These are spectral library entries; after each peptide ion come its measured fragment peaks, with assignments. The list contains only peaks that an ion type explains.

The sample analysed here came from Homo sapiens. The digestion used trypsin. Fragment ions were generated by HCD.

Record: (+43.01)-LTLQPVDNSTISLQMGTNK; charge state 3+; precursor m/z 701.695
- 258.1441 = 1.000 b2+
- 878.4376 = 0.949 y8+
- 353.2175 = 0.741 b3-H2O+
- 129.1020 = 0.703 a1+
- 240.1334 = 0.692 b2-H2O+
- 157.0968 = 0.588 b1+
- 802.8984 = 0.448 y15++
- 215.1385 = 0.416 int. TL
- 371.2283 = 0.415 b3+
- 419.2240 = 0.384 y4+
- 550.2639 = 0.371 y5+
- 169.1332 = 0.366 int. PV-CO
- 187.1436 = 0.365 int. TL-CO
- 991.5229 = 0.347 y9+
- 147.1124 = 0.346 y1+
- 678.3205 = 0.337 y6+
- 197.1279 = 0.309 int. PV
- 343.1964 = 0.308 int. TLQ
- 242.1494 = 0.306 int. LQ
- 101.0711 = 0.289 Q immonium
- 791.4061 = 0.244 y7+
- 173.1280 = 0.214 int. IS-CO
- 201.1228 = 0.213 int. IS
- 312.1548 = 0.187 int. PVD
- 857.9225 = 0.184 y16-H2O++
- 426.1965 = 0.174 int. PVDN
- 661.2945 = 0.170 y6-NH3+
- 513.2280 = 0.169 int. PVDNS
Match probability: 99%

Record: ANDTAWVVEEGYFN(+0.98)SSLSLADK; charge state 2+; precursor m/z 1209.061
- 820.4412 = 1.000 y8+
- 533.2932 = 0.827 y5+
- 935.4672 = 0.711 y9+
- 159.0919 = 0.621 W immonium
- 1082.5420 = 0.555 y10+
- 333.1775 = 0.523 y3+
- 262.1399 = 0.469 y2+
- 733.4127 = 0.395 y7+
- 1302.6222 = 0.375 y12+
- 642.2551 = 0.364 b6-NH3+
- 384.1512 = 0.352 b4-H2O+
- 258.1235 = 0.343 int. AW
- 446.2613 = 0.342 y4+
- 741.3232 = 0.336 b7-NH3+
- 359.1713 = 0.315 int. TAW
- 147.1128 = 0.303 y1+
- 659.2764 = 0.290 b6+
- 758.3430 = 0.279 b7+
- 136.0760 = 0.260 Y immonium
- 130.0863 = 0.255 y1-NH3+
- 473.1997 = 0.246 b5+
- 402.1615 = 0.236 b4+
- 385.1360 = 0.224 b4-NH3+
- 1659.7775 = 0.220 y15+
- 120.0815 = 0.207 F immonium
- 301.1145 = 0.204 b3+
- 129.1027 = 0.199 y1-H2O+
- 1561.7026 = 0.192 y14+ isotope
- 1560.6989 = 0.180 y14+
Match probability: 99%

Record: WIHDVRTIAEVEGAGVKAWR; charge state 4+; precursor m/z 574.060
- 560.3307 = 1.000 y4+
- 272.1767 = 0.958 a2+
- 432.2356 = 0.826 y3+
- 716.4213 = 0.694 y6+
- 844.4794 = 0.655 y8+
- 581.6634 = 0.531 y16+++ isotope
- 159.0918 = 0.521 W immonium
- 973.5218 = 0.489 y9+
- 499.5207 = 0.467 y18++++ isotope
- 253.0932 = 0.432 int. HD
- 110.0717 = 0.417 H immonium
- 665.3577 = 0.401 y18+++
- 422.7427 = 0.398 y8++
- 581.3297 = 0.391 y16+++
- 499.2707 = 0.370 y18++++
- 175.1191 = 0.363 y1+
- 358.7137 = 0.272 y6++
- 361.1980 = 0.224 y2+
- 602.8086 = 0.207 b10-NH3++
- 787.4590 = 0.182 y7+
- 955.5170 = 0.174 y9-H2O+
Match probability: 99%

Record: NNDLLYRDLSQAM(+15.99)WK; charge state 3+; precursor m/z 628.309
- 657.3170 = 1.000 y10++
- 147.1126 = 0.896 y1+
- 713.8597 = 0.856 y11++
- 136.0756 = 0.747 Y immonium
- 770.4023 = 0.689 y12++
- 681.8596 = 0.660 y11-CH4SO++
- 229.0928 = 0.652 b2+
- 129.1022 = 0.626 y1-H2O+
- 827.9123 = 0.625 y13++
- 159.0914 = 0.585 W immonium
- 212.0661 = 0.534 b2-NH3+
- 130.0863 = 0.517 y1-NH3+
- 795.9187 = 0.510 y13-CH4SO++
- 625.3226 = 0.508 y10-CH4SO++
- 738.4029 = 0.507 y12-CH4SO++
- 333.1921 = 0.443 y2+
- 766.3567 = 0.390 y6+
- 344.1180 = 0.365 b3+
- 327.0937 = 0.333 b3-NH3+
- 551.2606 = 0.303 y4+
- 201.1232 = 0.301 int. LS
- 480.2274 = 0.272 y3+
- 101.0711 = 0.213 Q immonium
- 702.3497 = 0.199 b12++
- 416.2278 = 0.196 y3-CH4SO+
Match probability: 99%

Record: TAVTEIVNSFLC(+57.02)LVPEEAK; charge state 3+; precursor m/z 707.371
- 573.2866 = 1.000 y5+
- 120.0807 = 0.620 F immonium
- 945.4683 = 0.368 y8+
- 672.3546 = 0.360 y6+
- 173.0918 = 0.292 b2+
- 785.4394 = 0.220 y7+
- 133.0428 = 0.182 C(cam) immonium
- 1058.5519 = 0.174 y9+
- 145.0970 = 0.155 a2+
- 615.3336 = 0.130 b6+
- 274.1211 = 0.110 int. LC(+57.02)
- 201.1229 = 0.101 y2-NH3+
- 427.1806 = 0.101 int. PEEA
- 147.1125 = 0.099 y1+
- 272.1594 = 0.097 b3+
- 915.4710 = 0.090 b9+
- 356.1443 = 0.086 int. PEE
- 714.4028 = 0.084 b7+
- 502.2510 = 0.084 b5+
- 897.4675 = 0.080 b9-H2O+
- 218.1493 = 0.070 y2+
- 473.2374 = 0.070 y8++
- 129.1021 = 0.068 y1-H2O+
- 597.3216 = 0.065 b6-H2O+
- 102.0551 = 0.062 E immonium
- 1044.5336 = 0.062 b10-H2O+
- 287.1459 = 0.060 y5++
- 246.1268 = 0.060 int. LC(+57.02)-CO
Match probability: 99%